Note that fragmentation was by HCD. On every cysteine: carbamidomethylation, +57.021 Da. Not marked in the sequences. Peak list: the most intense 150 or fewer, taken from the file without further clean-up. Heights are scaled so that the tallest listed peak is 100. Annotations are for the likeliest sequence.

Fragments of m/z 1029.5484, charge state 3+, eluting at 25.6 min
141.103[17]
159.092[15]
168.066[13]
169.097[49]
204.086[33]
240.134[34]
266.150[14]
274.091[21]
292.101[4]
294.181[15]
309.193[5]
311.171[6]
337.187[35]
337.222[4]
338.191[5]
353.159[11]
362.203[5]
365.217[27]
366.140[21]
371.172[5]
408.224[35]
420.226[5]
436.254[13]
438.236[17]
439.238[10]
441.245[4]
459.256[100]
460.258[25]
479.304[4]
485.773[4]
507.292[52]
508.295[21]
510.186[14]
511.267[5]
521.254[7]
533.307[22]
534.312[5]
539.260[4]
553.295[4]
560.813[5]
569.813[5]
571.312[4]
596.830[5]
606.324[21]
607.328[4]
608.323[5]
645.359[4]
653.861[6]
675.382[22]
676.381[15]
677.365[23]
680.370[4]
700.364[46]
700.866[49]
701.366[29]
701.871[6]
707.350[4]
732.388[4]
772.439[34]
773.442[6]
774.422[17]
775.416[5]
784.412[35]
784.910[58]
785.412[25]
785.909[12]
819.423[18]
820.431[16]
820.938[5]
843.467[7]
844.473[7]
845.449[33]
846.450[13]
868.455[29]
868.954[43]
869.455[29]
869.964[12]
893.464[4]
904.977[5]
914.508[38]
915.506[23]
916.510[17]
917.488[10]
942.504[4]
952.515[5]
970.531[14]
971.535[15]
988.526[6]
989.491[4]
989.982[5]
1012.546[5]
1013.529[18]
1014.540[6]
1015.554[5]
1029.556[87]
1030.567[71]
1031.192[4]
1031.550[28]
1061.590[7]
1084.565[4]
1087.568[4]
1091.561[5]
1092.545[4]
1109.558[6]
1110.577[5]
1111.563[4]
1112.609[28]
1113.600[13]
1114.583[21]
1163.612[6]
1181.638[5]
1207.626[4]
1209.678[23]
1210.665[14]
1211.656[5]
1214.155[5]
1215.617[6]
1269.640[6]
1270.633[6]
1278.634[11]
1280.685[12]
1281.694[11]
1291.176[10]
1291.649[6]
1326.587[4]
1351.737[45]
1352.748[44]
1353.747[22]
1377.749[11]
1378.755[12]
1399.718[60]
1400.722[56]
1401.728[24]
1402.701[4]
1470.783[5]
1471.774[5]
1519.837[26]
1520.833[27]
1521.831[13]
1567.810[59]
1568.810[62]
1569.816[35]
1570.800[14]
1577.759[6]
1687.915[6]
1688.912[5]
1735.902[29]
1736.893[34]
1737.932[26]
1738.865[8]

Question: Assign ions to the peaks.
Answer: 141.103 internal AP-CO, 159.092 imm(W), 169.097 internal AP, 240.134 b3, 266.150 internal APP, 294.181 internal PPV, 309.193 a4, 311.171 internal APAA, 337.187 b4, 338.191 b4 iso1, 353.159 internal PSW-H2O, 362.203 y3, 365.217 internal APPV, 371.172 internal PSW, 408.224 internal PAPAA, 436.254 b5, 438.236 internal PAAPT, 439.238 internal PAAPT iso1, 441.245 y4-H2O, 459.256 y4, 460.258 y4 iso1, 507.292 b6, 508.295 b6 iso1, 533.307 internal PPVAPA, 534.312 internal PPVAPA iso1, 539.260 internal PAPSW, 571.312 internal PLSSSV, 608.323 y11(2+), 645.359 y6, 675.382 b8, 676.381 b8 iso1, 700.364 y13(2+), 700.866 y13(2+) iso1, 701.366 y13(2+) iso2, 701.871 y13(2+) iso3, 732.388 y7, 772.439 b9, 773.442 b9 iso1, 784.412 y15(2+), 784.910 y15(2+) iso1, 785.412 y15(2+) iso2, 785.909 y15(2+) iso3, 819.423 y8, 820.431 y8 iso1, 843.467 b10, 844.473 b10 iso1, 868.455 y17(2+), 868.954 y17(2+) iso1, 869.455 y17(2+) iso2, 869.964 y17(2+) iso3, 914.508 b11, 915.506 b11 iso1, 916.510 b11 iso2, 1112.609 b13, 1351.737 b16, 1352.748 b16 iso1, 1353.747 b16 iso2, 1399.718 y13, 1400.722 y13 iso1, 1401.728 y13 iso2, 1519.837 b18, 1520.833 b18 iso1, 1521.831 b18 iso2, 1567.810 y15, 1568.810 y15 iso1, 1569.816 y15 iso2, 1687.915 b20, 1688.912 b20 iso1, 1735.902 y17, 1736.893 y17 iso1

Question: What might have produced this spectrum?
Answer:
1. AAPPVAPAPAAPTPAAPAPAPSWPLSSSVPSQK (99%)